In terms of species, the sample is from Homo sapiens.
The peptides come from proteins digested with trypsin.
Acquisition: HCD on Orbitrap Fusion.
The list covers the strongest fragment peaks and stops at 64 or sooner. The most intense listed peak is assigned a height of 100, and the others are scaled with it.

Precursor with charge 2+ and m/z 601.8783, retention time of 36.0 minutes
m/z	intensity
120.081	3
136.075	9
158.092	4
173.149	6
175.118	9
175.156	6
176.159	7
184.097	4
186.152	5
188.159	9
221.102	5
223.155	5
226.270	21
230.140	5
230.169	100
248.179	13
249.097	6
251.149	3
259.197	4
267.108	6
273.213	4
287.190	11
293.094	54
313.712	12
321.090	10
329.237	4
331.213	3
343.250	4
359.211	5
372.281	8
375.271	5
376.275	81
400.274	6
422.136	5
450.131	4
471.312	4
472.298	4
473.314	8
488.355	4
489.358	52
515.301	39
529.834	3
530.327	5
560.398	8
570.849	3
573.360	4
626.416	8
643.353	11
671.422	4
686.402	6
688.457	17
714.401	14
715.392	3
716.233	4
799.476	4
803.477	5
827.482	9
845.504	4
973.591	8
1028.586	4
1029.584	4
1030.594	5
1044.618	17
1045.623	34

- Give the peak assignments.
  230.169: tag ion, 259.197: a1, 287.190: b1, 372.281: a2, 376.275: y1, 400.274: b2, 489.358: y2, 515.301: b3, 560.398: y3, 643.353: b4, 671.422: y4-NH3, 686.402: a5, 688.457: y4, 714.401: b5, 803.477: y5, 827.482: b6

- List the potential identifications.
  [TMT6plex]-GLDQALK[TMT6plex]
Confidence in the match: almost certain